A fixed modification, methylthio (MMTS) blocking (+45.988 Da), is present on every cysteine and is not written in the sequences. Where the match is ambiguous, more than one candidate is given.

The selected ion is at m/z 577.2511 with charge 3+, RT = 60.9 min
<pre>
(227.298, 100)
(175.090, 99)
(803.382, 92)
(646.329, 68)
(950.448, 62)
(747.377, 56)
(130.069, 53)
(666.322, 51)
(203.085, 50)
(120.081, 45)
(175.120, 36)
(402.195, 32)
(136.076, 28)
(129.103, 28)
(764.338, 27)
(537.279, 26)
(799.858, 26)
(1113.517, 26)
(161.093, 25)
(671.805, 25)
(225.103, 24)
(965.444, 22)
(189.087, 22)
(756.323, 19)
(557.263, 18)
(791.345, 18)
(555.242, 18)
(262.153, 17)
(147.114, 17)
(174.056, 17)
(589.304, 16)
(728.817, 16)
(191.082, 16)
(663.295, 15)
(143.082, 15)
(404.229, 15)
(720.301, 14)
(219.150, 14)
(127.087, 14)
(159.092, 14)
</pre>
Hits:
#1 MAADNNYFHEQFSR	confident
Modifications: none
Elemental formula: C75H104N22O24S
Error: +0.0 ppm
Matched intensity: 54%
Precursor neutral mass: 1728.731 Da
Order not shown by the fragments: D4-N6, Q11-F12
Ion assignments: 120.081 is F immonium, 136.076 is Y immonium, 143.082 is internal AA, 175.090 is a2+, 175.120 is y1+, 203.085 is b2+, 262.153 is y2+, 402.195 is y6++, 537.279 is y4+, 557.263 is y8++, 666.322 is y5+, 720.301 is y11-NH3++, 728.817 is y11++, 764.338 is y12++, 791.345 is y13-NH3++, 799.858 is y13++, 803.382 is y6+, 950.448 is y7+, 1113.517 is y8+

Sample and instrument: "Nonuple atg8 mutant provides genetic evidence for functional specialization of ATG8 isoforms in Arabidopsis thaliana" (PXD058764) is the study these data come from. Sample organism: Arabidopsis thaliana. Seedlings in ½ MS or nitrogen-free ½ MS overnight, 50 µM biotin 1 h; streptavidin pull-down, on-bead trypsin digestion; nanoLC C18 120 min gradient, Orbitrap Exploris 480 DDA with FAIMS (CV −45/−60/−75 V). Sample conditions: strain: Col-0; material: seedlings, 7-day-old; extract: streptavidin pull-down of biotinylated proteins, on-bead trypsin digest. The digesting enzyme was trypsin. Instrument = Orbitrap Exploris 480; fragmentation = HCD.